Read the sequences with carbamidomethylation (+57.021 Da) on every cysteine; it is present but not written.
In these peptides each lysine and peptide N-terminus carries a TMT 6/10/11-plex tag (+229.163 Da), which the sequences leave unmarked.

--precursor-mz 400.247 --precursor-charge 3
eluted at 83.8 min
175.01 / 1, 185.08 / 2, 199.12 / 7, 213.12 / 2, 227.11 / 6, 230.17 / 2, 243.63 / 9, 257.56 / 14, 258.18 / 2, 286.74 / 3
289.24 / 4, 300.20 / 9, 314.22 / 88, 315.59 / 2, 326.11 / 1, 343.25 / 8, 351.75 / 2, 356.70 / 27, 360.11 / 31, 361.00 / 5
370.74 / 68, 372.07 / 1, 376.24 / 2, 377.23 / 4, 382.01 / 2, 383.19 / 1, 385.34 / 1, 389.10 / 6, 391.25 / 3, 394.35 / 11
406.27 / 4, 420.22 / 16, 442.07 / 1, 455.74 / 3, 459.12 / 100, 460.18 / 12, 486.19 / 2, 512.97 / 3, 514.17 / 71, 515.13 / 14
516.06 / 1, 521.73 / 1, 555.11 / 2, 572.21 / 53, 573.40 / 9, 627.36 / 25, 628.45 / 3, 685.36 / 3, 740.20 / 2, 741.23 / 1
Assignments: y4+ 459.12; b3++ 314.22; b2+ 514.17; b4++ 370.74; y5+ 572.21; y3+ 360.11; b3+ 627.36; b5++ 420.22; b2++ 257.56; b2+ 13C 515.13; y4+ 13C 460.18; precursor-H2O+++ 394.35; y5+ 13C 573.40; y3+ 13C 361.00; b1+ 377.23; y2+ 289.24; y6+ 685.36; b6++ 455.74; b7++ 512.97; y5++ 286.74; b3+ 13C 628.45
ID: FHLLVANR - 65%; or FHILVANR - 35%
The I/L forms fit the peaks equally well.
Observed mass: 1197.719 Da

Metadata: The study's record names Homo sapiens and Mus musculus. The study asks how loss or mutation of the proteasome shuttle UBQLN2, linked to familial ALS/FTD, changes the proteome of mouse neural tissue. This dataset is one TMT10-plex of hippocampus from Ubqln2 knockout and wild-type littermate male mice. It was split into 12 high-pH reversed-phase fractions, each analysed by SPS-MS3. The sample: material: hippocampus; tmt channels: Ubqln2 knockout and wild type littermates mixed; method: TMT10-plex SPS-MS3, Orbitrap Fusion; fraction: 12. The peptides result from digestion with trypsin. Peptides were fragmented with CID. Fragments were measured at unit resolution, so match them within 0.5 m/z.